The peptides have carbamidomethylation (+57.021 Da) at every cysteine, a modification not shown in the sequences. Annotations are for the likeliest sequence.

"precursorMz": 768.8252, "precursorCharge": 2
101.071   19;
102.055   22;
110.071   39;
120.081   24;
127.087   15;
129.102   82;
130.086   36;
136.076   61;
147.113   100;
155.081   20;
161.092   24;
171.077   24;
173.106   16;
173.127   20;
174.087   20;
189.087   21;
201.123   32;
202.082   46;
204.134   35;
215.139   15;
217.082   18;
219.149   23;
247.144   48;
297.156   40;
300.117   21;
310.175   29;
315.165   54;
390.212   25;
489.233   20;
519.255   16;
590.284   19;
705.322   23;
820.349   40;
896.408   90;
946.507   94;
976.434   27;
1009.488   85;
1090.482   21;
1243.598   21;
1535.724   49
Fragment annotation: 147.113 [y1] | 204.134 [y2] | 390.212 [y3] | 519.255 [y4] | 705.322 [y6] | 820.349 [y7] | 976.434 [y9] | 1090.482 [y10] | 189.087 [b2] | 129.102 [y1-H2O] | 130.086 [y1-NH3] | 171.077 [b2-H2O] | 300.117 [b3-H2O] | 161.092 [a2] | 102.055 [Imm-E]
Proposed peptides:
  TSEENGVDGEEWGK | 0.99
Formula: C63H93N17O28
Monoisotopic mass: 1535.6376 Da
Error: -1.1 ppm
Intensity explained: 36%
Bond coverage: 9 of 13
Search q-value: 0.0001
Residues whose order the peaks leave open: T1-S2, G6-V7, G9-E10

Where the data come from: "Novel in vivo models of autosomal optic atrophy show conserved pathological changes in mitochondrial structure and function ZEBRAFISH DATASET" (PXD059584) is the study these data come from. The sample was taken from Danio rerio. Sample details: material: larval heads. The protein sample was treated with trypsin for digestion. The mass spectrometer was Q Exactive. Charge deconvolution was applied to those fragments whose charge was readable.